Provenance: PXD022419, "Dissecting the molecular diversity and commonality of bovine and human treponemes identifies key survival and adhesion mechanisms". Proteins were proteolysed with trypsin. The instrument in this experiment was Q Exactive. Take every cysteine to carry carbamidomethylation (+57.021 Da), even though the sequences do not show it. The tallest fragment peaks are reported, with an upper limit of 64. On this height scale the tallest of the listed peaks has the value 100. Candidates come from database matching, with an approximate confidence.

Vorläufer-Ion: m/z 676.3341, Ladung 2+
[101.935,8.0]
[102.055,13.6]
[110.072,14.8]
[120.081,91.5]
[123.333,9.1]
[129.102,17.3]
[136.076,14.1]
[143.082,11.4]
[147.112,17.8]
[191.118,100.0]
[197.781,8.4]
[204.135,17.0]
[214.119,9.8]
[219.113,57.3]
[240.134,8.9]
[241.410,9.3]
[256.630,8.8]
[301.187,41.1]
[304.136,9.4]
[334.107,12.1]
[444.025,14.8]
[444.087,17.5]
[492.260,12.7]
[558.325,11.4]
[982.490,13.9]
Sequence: AFEADM[Oxidation]LEKPGK (confidence 90%)
Modifications: oxidation on M6
Calculated mass: 1350.6490 Da
Mass error: +3.5 ppm
Bonds covered: 5 of 11
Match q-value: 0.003
Observed mass: 1350.654 Da
Ions assigned: E immonium 102.055, F immonium 120.081, y1-H2O 129.102, y1 147.112, a2 191.118, y2 204.135, b2 219.113, y3 301.187, int(ADM[Oxidation]) 334.107, y5 558.325